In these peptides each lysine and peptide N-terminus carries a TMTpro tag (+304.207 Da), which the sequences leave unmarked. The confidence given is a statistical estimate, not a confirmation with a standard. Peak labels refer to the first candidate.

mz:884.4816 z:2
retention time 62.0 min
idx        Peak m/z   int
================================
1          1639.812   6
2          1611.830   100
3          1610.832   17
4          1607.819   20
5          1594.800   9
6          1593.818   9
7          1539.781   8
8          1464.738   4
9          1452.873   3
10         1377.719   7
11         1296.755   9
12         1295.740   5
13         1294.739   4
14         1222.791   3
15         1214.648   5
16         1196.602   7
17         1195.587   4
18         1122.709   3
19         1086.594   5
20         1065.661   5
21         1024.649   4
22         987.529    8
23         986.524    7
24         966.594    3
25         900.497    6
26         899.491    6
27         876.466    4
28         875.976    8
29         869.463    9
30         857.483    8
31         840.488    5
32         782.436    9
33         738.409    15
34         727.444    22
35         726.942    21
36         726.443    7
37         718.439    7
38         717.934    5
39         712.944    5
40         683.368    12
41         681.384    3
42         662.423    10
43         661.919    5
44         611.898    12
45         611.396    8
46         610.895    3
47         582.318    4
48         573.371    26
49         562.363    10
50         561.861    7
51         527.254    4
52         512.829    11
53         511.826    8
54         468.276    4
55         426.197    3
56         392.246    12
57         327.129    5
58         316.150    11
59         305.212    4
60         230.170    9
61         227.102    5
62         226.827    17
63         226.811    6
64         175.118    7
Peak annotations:
- y1 +R, 175.118
- y5, 573.371
- y8 +PND, 899.491
- y9 +S, 986.524
- b1 +S, 392.246
- b3 +YQ, 683.368
- b4 +V, 782.436
- b5 +S, 869.463
- b8 +PND, 1195.587
- precursor-NH3^2, 875.976
- cleaved tag, 305.212
- y8 13C, 900.497
Top candidate: SYQVSPNDVVSIR (almost certain)
Monoisotopic mass: 1766.9488 Da; Precursor mass error: -0.1 ppm; Bonds covered: 6 of 12; Peptide ends: one end was not made by the enzyme

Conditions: Proteolysis was carried out with trypsin. Spectra were acquired on Orbitrap Fusion Lumos.